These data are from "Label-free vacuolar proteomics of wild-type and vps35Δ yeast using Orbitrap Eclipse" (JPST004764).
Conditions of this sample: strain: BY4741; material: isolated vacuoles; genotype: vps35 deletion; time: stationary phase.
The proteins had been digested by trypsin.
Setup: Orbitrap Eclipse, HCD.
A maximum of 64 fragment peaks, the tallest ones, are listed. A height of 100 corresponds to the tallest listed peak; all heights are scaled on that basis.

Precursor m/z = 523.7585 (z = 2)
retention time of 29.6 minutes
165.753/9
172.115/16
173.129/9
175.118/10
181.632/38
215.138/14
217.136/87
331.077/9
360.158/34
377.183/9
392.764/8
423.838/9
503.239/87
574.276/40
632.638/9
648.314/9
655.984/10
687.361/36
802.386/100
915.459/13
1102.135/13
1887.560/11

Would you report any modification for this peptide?
Yes, it carries carbamidomethylation on C8.

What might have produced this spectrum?
MIDLAPAC[+57.0215]R (99%)

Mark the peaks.
y1+ (175.12), a2+ (217.14), b3+ (360.16), y4+ (503.24), y5+ (574.28), y6+ (687.36), y7+ (802.39)

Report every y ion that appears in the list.
y1, y4, y5, y6 and y7.

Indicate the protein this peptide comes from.
Nitrogen permease reactivator protein (NPR1, P22211), residues 722 to 730.

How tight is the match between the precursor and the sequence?
m/z (calc) = 523.7597; error = -2.3 ppm.